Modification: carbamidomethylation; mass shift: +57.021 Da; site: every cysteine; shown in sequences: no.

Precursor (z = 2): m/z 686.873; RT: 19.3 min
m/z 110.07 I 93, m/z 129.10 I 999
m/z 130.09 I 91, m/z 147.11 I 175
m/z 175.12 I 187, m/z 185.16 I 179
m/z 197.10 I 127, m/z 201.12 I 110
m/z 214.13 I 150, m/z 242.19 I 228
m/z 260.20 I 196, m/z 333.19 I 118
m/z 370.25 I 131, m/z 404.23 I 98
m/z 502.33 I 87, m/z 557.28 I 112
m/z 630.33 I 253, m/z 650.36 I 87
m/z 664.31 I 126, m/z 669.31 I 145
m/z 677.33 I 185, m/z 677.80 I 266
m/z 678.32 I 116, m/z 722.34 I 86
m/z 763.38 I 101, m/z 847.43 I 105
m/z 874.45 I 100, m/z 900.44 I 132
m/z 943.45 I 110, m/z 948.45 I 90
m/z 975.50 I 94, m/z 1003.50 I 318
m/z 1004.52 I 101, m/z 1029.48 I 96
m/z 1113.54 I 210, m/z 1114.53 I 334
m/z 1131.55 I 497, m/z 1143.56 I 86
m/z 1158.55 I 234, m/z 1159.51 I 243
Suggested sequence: LKQEQEDLELK, 99%
Mods: none | Elemental formula: C59H101N15O22 | Monoisotopic mass: 1371.7246 Da | Bond coverage: 7 of 10 | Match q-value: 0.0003 | From protein: Golgin subfamily A member 4 (Golga4, Q91VW5) | Taxon: Mus musculus | Observed mass: 1371.731 Da | Residues whose order the peaks leave open: Q5-D7, L8-E9
Explained peaks: y1 +K 147.11; y2 +L 260.20; y4 +LE 502.33; y7 +QED 874.45; y8 +E 1003.50; y9 +Q 1131.55; y10 2+ +K 630.33; b2 +LK 242.19; b3 +Q 370.25; b9 1113.54; b9 2+ 557.28; y1-H2O 129.10; y1-NH3 130.09; y9-NH3 1114.53

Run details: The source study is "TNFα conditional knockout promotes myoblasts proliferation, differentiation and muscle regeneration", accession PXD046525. The sample under study is from Mus musculus. Sample details: material: primary myoblasts; genotype: floxed control (Tnf flox); time: 2 days differentiation; extract: cytoplasmic protein fraction. Protease: trypsin. Mass spectrometer: Orbitrap Exploris 480. Fragmentation method: HCD.